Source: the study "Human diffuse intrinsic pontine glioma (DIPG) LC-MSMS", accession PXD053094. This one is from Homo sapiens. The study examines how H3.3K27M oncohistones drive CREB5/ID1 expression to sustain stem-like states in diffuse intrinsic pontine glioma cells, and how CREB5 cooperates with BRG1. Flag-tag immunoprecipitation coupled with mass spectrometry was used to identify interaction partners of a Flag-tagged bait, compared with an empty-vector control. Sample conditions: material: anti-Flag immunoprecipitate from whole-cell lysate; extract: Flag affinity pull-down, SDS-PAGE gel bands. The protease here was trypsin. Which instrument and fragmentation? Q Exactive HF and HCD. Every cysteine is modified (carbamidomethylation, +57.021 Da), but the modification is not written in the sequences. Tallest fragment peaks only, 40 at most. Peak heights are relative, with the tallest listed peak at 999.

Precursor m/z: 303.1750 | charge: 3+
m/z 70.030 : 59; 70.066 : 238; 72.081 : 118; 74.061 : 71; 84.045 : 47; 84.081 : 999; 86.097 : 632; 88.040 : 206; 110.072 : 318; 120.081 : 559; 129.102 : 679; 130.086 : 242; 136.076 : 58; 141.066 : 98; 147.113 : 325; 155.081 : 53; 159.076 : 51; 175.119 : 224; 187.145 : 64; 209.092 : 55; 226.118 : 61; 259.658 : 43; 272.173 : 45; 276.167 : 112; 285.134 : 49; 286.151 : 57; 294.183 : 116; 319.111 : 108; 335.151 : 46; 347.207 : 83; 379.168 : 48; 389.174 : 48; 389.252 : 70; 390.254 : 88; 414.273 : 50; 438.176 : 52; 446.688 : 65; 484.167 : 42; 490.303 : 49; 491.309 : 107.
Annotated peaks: y1 = 147.113; y1++ = 74.061; y4 = 414.273; b3 = 347.207; y1-H2O = 129.102; y1-NH3 = 130.086; P immonium = 70.066; K-NH3 immonium = 84.081; L/I immonium = 86.097; F immonium = 120.081
Shortlist:
* KAFM[+15.9949]GPLK (90%)
Modified residues: oxidation on M4
Formula: C42H70N10O10S
Calculated monoisotopic mass: 906.4997 Da
Share of listed intensity explained: 60%
Bond coverage: 3 of 7
Organism: Homo sapiens
Precursor neutral mass: 906.503 Da